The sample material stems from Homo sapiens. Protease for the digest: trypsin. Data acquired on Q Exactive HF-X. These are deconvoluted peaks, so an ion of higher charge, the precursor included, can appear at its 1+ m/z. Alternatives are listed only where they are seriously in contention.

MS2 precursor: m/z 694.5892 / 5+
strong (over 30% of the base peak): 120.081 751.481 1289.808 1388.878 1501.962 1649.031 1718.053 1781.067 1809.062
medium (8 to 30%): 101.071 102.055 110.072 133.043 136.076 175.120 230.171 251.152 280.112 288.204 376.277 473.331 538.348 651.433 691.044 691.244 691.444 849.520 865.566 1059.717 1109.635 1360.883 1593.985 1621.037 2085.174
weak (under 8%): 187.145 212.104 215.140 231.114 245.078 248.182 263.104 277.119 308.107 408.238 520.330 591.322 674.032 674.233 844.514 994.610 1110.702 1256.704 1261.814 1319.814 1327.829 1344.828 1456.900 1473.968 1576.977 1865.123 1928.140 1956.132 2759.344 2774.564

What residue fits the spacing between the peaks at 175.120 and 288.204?
The difference is 113.084, which corresponds to leucine or isoleucine (L/I), residue mass 113.084.

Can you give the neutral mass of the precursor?
3467.910 Da, the result of (m/z minus 1.00728) times 5.

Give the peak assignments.
mz,ion
101.071,Q immonium
102.055,E immonium
110.072,H immonium
120.081,F immonium
133.043,C(cam) immonium
175.120,y1
187.145,internal LT-CO
215.140,internal LT
230.171,intact tag
245.078,internal DE
251.152,internal LH
263.104,internal FD
277.119,internal FE
280.112,internal FC[+57.0215]-CO
288.204,y2
308.107,internal FC[+57.0215]
408.238,y3-NH3
538.348,y4
651.433,y5
751.481,b7^2
865.566,y7
994.610,y8
1059.717,b3
1109.635,y9
1256.704,y10
1261.814,a5
1289.808,b5
1360.883,a6
1388.878,b6
1473.968,a7
1501.962,b7
1621.037,a8
1649.031,b8
1781.067,a9
1809.062,b9
1928.140,a10
1956.132,b10
2085.174,b11

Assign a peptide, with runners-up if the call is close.
[+229.1629]-K[+229.1629]K[+229.1629]DTEVLFC[+57.0215]FEQFDELTLLHLR - confident

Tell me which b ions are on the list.
b3, b5, b6, b7, b8, b9, b10 and b11.